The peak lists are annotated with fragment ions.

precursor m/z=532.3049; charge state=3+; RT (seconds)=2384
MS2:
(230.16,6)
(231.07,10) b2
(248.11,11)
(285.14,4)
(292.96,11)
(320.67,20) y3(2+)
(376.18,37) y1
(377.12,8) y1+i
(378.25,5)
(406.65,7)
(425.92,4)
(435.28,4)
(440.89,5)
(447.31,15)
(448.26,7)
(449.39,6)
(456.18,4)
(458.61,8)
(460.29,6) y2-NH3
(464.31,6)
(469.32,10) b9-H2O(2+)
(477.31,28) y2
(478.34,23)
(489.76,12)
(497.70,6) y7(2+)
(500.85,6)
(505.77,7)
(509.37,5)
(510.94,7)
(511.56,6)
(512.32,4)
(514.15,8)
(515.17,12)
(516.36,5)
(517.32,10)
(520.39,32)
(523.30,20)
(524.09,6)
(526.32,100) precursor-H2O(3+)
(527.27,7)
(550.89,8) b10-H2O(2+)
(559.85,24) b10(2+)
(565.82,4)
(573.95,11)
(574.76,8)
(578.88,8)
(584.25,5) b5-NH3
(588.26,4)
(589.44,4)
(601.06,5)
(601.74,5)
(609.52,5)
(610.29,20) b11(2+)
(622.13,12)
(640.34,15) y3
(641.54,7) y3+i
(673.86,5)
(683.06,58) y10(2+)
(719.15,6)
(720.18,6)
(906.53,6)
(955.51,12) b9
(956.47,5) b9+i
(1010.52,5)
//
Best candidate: TETIRPASVYTK(+229.16) (prob. 0.99)
Modified residues: a TMT 6/10/11-plex tag on K12
Theoretical neutral mass: 1593.8929 Da
Mass error: -0.0 ppm
Share of listed intensity explained: 51%
Protein match: Carnitine O-palmitoyltransferase 2, mitochondrial (CPT2, P23786)
Residues: 499-510
Species: Homo sapiens
Observed mass: 1593.893 Da
Order taken from the database: T1-E2, T3-R5, P6-V9

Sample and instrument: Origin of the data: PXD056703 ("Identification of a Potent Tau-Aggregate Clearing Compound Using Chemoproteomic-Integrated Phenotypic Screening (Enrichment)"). Sample from Homo sapiens. Conditions of this sample: strain: SH-SY5Y; material: cell lysate; extract: streptavidin enrichment of probe-labelled proteins. Enzyme: trypsin. Run on Orbitrap Fusion Lumos, fragmented with CID. Fragment m/z values are accurate only to about 0.5.